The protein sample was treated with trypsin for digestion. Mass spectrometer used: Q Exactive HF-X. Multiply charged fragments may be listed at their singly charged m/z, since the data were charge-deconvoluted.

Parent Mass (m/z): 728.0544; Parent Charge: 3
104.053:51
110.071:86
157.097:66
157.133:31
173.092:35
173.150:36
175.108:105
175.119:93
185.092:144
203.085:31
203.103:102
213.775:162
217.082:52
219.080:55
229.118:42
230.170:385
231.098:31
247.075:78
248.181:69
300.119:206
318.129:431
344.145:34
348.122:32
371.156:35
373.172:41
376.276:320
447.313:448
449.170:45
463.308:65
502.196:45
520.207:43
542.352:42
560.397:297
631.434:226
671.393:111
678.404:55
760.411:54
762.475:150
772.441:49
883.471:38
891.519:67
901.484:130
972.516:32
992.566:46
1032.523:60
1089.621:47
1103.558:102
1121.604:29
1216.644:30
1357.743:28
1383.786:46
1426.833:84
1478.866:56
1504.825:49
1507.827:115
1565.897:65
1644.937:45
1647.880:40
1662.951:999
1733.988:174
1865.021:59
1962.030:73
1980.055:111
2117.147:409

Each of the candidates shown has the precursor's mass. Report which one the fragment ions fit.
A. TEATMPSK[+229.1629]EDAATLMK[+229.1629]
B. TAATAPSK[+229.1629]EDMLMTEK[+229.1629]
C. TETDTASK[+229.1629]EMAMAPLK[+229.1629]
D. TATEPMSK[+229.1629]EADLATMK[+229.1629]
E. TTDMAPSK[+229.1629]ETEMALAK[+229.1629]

The answer is E, TTDMAPSK[+229.1629]ETEMALAK[+229.1629].

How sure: 99%
Annotated peaks:
376.276 y1
447.313 y2
560.397 y3
631.434 y4
762.475 y5
891.519 y6
992.566 y7
1121.604 y8
1478.866 y9
1565.897 y10
1662.951 y11
1733.988 y12
1865.021 y13
1980.055 y14
203.103 b2
318.129 b3
449.170 b4
520.207 b5
1644.937 y11-H2O
1962.030 y14-H2O
185.092 b2-H2O
300.119 b3-H2O
502.196 b5-H2O
175.108 a2
203.085 internal MA
217.082 internal TD
219.080 internal DM-CO
231.098 internal ET
247.075 internal DM
348.122 internal TDM
542.352 internal PSK[+229.1629]
671.393 internal PSK[+229.1629]E
772.441 internal PSK[+229.1629]ET
901.484 internal PSK[+229.1629]ETE
104.053 Imm-M
230.170 cleaved tag